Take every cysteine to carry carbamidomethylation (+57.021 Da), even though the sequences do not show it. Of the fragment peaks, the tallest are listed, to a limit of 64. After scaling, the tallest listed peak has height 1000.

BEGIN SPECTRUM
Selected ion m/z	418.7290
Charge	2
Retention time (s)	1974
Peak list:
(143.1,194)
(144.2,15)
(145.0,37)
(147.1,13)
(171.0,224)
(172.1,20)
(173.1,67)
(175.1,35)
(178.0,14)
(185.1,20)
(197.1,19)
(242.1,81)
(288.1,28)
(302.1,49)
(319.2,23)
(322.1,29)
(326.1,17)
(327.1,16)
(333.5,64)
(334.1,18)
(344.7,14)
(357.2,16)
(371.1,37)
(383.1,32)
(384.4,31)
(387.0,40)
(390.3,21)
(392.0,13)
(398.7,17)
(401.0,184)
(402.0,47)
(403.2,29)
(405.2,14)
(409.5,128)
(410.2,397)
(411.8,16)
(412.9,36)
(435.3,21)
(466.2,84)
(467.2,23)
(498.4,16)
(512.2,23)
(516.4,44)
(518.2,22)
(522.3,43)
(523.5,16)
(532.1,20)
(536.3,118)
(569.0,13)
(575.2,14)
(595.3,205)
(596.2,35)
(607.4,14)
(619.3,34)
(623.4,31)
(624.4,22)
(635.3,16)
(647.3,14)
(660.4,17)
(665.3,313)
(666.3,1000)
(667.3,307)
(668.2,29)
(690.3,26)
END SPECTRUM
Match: GLAEFTAK
Match confidence: very strong
Molecular formula: C38H61N9O12; Error: -0.6 ppm; Intensity explained: 60%; Bonds covered: 7 of 7; Observed mass: 835.443 Da; Order not fixed by the main ion series: none
Explained peaks: [(319.2, "y3 +TAK"), (466.2, "y4 +F"), (595.3, "y5 +E"), (666.3, "y6 +A"), (390.3, "y7++ +L"), (171.0, "b2 +GL"), (242.1, "b3 +A"), (371.1, "b4 +E"), (518.2, "b5 +F"), (619.3, "b6 +T"), (690.3, "b7 +A"), (302.1, "y3-NH3"), (143.1, "a2"), (410.2, "precursor-H2O++"), (467.2, "y4 iso1"), (596.2, "y5 iso1"), (667.3, "y6 iso1")]

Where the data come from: Only two runs are present: one labelled as a control and one labelled 'PDSSalt', probably a salt treatment or a different sample type. The proteins had been digested by trypsin. The technique used to fragment the peptides was CID. Fragment m/z values are accurate only to about 0.5.